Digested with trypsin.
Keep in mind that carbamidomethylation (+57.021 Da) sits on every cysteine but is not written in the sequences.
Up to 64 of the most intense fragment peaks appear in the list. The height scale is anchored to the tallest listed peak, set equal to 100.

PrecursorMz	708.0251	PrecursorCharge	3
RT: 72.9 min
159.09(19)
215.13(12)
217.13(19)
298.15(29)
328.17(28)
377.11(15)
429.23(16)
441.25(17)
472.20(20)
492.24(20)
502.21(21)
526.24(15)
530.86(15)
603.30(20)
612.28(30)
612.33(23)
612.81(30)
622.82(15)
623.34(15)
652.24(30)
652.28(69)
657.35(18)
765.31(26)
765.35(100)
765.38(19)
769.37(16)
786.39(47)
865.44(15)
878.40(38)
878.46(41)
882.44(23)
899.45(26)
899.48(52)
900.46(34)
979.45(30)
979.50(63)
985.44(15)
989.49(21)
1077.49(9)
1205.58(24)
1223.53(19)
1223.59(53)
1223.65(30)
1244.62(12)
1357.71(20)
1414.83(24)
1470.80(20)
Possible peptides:
1) WKNDLELPFTLLCDTEK, 0.90
Formula: C96H148N22O30S
Precursor error: +3.9 ppm
Intensity explained: 41%
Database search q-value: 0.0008
Neutral mass: 2121.053 Da
Order not shown by the fragments: W1-N3, D4-E6, P8-T10, D14-K17
Fragment annotation:
mz,ion
765.35,y6+
979.50,b8-NH3+
1223.59,y10+
786.39,b6+
298.15,b2-NH3+
899.45,b7+
1205.58,y10-H2O+
882.44,b7-NH3+
1357.71,b11+
492.24,y4+
603.30,y10-H2O++
1470.80,b12+
159.09,immonium W
429.23,b3+
622.82,b10++
526.24,b4-H2O+
1244.62,b10+